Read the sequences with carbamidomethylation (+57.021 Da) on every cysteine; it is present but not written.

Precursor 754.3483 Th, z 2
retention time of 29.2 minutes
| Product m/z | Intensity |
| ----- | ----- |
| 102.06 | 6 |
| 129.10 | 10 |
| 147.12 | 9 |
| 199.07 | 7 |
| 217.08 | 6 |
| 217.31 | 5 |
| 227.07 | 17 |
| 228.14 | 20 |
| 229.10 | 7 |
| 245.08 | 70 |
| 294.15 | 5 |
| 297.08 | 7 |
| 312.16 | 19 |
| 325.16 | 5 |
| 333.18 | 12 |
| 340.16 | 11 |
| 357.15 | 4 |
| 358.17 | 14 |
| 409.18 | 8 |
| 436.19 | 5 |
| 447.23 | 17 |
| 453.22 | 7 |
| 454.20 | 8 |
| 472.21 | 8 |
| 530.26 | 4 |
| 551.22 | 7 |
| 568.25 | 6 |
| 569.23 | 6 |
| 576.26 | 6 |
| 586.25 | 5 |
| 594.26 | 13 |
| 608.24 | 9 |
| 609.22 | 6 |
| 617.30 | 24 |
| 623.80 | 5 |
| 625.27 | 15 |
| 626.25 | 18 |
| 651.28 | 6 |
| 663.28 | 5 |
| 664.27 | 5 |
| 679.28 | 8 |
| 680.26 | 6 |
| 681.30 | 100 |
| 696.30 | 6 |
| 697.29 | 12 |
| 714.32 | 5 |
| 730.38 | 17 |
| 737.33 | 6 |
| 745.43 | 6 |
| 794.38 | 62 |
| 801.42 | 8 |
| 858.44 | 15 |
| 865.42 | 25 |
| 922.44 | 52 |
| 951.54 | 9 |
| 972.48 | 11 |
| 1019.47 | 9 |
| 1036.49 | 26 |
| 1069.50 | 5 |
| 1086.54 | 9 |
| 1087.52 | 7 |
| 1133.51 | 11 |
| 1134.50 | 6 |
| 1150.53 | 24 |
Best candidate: EDINNGAISM[+15.9949]NGEK [99%]
Modifications: oxidation on M10
Chemical formula: C59H98N18O26S
Monoisotopic mass: 1506.6620 Da
Mass error: +13.3 ppm
Cleavages seen: 11 of 13
Organism: Carnobacterium divergens
Interpreted peaks:
102.06	a1
129.10	y1-H2O
147.12	y1
217.08	a2
227.07	b2-H2O
228.14	int IN
229.10	int NN
245.08	b2
333.18	y3
340.16	b3-H2O
358.17	b3
447.23	y4
453.22	y9-NH3^2+
454.20	b4-H2O
472.21	b4
530.26	y5-CH4SO
568.25	b5-H2O
569.23	b5-NH3
586.25	b5
594.26	y5
617.30	y6-CH4SO
623.80	y12-NH3^2+
625.27	b6-H2O
626.25	b6-NH3
663.28	y6-H2O
664.27	y6-NH3
681.30	y6
696.30	b7-H2O
697.29	b7-NH3
714.32	b7
730.38	y7-CH4SO
794.38	y7
801.42	y8-CH4SO
858.44	y9-CH4SO
865.42	y8
922.44	y9
1019.47	y10-NH3
1036.49	y10
1086.54	y11-CH4SO
1133.51	y11-NH3
1150.53	y11

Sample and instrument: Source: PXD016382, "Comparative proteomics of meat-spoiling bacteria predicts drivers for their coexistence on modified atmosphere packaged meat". Experimental condition: material: bacterial cells; medium: meat simulation medium; time: exponential growth phase. The protein sample was treated with trypsin for digestion. Mass spectrometer Q Exactive HF-X, fragmentation HCD.